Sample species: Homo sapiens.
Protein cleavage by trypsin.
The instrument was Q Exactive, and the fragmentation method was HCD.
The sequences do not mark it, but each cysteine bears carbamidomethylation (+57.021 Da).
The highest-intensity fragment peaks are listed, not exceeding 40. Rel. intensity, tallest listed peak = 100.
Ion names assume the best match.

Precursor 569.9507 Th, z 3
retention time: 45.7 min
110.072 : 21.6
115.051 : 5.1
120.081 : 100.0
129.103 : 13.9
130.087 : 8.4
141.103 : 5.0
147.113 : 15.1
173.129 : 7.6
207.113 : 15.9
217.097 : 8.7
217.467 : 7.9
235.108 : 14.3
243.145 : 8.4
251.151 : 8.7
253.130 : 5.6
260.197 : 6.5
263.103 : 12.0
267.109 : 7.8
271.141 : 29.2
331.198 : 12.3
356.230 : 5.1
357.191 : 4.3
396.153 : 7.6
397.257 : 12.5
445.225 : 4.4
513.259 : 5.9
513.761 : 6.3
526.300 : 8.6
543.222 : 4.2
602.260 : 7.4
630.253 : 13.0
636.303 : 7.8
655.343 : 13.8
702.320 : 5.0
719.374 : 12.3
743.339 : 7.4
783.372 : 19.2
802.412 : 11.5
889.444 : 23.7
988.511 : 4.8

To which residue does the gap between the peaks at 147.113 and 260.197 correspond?
Difference 113.084, in line with leucine or isoleucine (L/I) (residue mass 113.084).

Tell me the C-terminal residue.
Residue: lysine (K).

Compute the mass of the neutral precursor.
The value is 1706.830 Da, the product of (m/z − 1.00728) and 3.

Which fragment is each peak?
Imm-F	120.081
y(7)	889.444
Imm-H	110.072
y(1)	147.113
a(2)	235.108
y(1)-H2O	129.103
y(5)	655.343
y(3)	397.257
b(2)	263.103
y(6)	802.412
internal HI	251.151
y(4)	526.300
y(1)-NH3	130.087
internal EH	267.109
internal EEH	396.153
b(4)-NH3	602.260
y(2)	260.197
b(5)-H2O	702.320
y(8)	988.511
y(7) 2+	445.225
internal NK[GG]	357.191
internal FEEH	543.222

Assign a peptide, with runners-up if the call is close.
FDNK[GG]TVSFEEHIK (confidence 0.99)

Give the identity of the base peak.
The ion observed at m/z 120.081 is Imm-F. It represents the immonium ion of phenylalanine.